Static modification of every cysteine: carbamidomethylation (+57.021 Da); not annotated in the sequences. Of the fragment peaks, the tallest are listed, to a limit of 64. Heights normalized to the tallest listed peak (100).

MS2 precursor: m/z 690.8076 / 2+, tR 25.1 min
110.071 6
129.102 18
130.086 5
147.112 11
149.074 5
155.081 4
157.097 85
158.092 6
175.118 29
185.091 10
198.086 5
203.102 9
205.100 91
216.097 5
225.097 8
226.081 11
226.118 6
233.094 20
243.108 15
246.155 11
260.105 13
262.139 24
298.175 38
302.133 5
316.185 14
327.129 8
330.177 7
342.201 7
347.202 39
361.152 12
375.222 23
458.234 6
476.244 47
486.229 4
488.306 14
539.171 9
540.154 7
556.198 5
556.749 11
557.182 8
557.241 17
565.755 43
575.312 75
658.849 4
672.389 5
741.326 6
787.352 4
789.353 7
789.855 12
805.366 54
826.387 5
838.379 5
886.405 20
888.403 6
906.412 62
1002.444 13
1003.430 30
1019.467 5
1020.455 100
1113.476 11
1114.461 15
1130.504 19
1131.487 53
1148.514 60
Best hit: TMQNTN[Deamidated]DVETAR
Conf.: 99%
Mods: deamidation on N6 | Precursor mass error: +1.4 ppm | Backbone bonds with an ion: 9 of 11
Fragment ions:
  158.09 y1-NH3
  175.12 y1
  198.09 int NT-H2O
  205.10 a2
  216.10 int NT
  233.09 b2
  243.11 int QN
  246.16 y2
  260.11 int MQ
  302.13 int ETA
  330.18 y3-NH3
  347.20 y3
  361.15 b3
  458.23 y4-H2O
  476.24 y4
  565.76 y10-H2O++
  575.31 y5
  787.35 y7-H2O
  805.37 y7
  888.40 y8-H2O
  906.41 y8
  1002.44 y9-H2O
  1003.43 y9-NH3
  1020.46 y9
  1130.50 y10-H2O
  1131.49 y10-NH3
  1148.51 y10

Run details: Biological source: Homo sapiens. enzyme=trypsin. Ion dissociation was performed by HCD.